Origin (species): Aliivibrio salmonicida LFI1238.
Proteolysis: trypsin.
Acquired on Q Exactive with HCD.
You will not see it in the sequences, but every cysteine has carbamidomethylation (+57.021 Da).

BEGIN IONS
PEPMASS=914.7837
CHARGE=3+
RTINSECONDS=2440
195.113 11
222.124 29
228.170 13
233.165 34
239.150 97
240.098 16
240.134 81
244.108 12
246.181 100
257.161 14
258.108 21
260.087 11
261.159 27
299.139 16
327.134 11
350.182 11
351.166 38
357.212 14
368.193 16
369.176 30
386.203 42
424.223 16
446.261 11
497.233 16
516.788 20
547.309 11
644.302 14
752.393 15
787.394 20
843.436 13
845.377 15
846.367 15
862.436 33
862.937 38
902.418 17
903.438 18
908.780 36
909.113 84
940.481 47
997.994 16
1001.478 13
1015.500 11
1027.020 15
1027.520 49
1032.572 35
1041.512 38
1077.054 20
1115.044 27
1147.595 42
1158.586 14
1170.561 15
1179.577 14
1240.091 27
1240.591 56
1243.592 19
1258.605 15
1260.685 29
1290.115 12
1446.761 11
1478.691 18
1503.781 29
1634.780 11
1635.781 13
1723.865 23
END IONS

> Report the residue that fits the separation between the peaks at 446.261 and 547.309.
A gap of 101.048 fits threonine (T), residue mass 101.048.

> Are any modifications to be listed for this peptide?
No, none.

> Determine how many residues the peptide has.
It has 24 residues.

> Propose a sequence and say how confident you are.
QKEQFSDGVGYGWIDSLRETAEVK
Match probability: 0.99

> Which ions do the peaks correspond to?
- 246.181: y2
- 446.261: y4
- 547.309: y5
- 1032.572: y9
- 516.788: y9++
- 1147.595: y10
- 1260.685: y11
- 1446.761: y12
- 1503.781: y13
- 752.393: y13++
- 1723.865: y15
- 862.436: y15++
- 940.481: y17++
- 997.994: y18++
- 1041.512: y19++
- 1115.044: y20++
- 1243.592: y22++
- 257.161: b2
- 386.203: b3
- 228.170: y2-H2O
- 357.212: y3-H2O
- 1170.561: y21-NH3++
- 239.150: b2-H2O
- 240.134: b2-NH3
- 368.193: b3-H2O
- 369.176: b3-NH3
- 497.233: b4-NH3
- 644.302: b5-NH3
- 845.377: b7-H2O
- 846.367: b7-NH3
- 1290.115: b23-NH3++
- 908.780: parent-H2O+++
- 909.113: parent-NH3+++
- 240.098: EQ-H2O internal
- 244.108: GW internal
- 258.108: EQ internal
- 260.087: SDG internal
- 862.937: y15++ 13C

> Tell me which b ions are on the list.
b2 and b3.

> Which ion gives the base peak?
m/z: 246.181 | Ion: y2 | Description: the last 2 residues (VK), charge 1+

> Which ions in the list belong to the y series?
y2, y4, y5, y9, y10, y11, y12, y13, y15, y17, y18, y19, y20 and y22.